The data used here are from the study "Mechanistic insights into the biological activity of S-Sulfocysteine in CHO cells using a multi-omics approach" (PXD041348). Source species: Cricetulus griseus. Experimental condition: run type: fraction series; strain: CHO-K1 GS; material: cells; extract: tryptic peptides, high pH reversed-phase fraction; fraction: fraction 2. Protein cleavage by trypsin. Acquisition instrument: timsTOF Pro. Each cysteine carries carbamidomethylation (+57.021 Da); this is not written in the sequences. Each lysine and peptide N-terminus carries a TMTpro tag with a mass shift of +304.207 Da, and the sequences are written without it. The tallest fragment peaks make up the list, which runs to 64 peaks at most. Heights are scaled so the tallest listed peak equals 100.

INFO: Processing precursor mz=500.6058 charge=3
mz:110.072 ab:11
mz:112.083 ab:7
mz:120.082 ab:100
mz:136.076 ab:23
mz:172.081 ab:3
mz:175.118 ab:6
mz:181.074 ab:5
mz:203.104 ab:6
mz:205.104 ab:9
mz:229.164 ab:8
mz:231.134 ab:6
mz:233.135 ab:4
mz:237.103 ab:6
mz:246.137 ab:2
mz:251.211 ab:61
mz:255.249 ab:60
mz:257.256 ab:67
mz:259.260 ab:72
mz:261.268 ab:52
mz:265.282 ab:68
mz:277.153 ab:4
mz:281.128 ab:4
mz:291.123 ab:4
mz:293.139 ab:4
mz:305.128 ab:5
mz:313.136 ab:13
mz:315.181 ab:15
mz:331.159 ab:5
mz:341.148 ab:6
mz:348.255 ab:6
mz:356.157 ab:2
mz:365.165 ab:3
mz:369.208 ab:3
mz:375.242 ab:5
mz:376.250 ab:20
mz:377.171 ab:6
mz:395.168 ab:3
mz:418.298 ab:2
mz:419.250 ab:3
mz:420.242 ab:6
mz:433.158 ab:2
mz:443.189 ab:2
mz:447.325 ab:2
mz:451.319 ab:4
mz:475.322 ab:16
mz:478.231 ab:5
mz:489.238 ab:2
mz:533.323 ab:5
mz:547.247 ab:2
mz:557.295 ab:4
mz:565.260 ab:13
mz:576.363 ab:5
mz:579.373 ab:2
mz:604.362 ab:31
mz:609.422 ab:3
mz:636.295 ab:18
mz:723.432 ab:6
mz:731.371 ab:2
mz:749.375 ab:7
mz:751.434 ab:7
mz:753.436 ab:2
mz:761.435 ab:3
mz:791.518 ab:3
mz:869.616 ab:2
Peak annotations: 175.118: y1+ +R, 478.231: y4+ +SES, 565.260: y5+ +S, 636.295: y6+ +A, 749.375: y7+ +L, 376.250: b1+ +A, 475.322: b2+ +V, 604.362: b3+ +E, 751.434: b4+ +F, 547.247: y5-H2O+, 731.371: y7-H2O+, 348.255: a1+, 447.325: a2+, 576.363: a3+, 723.432: a4+, 120.082: F immonium
ID: AVEFLASSESR
Confidence: 0.99
PTMs: only the fixed ones
Molecular formula: C59[13C]7H107N15[15N]2O22
Intensity explained: 29%
Backbone bonds with an ion: 8 of 10
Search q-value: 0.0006
Precursor neutral mass: 1498.796 Da
Stretches of unproven order: S8-S10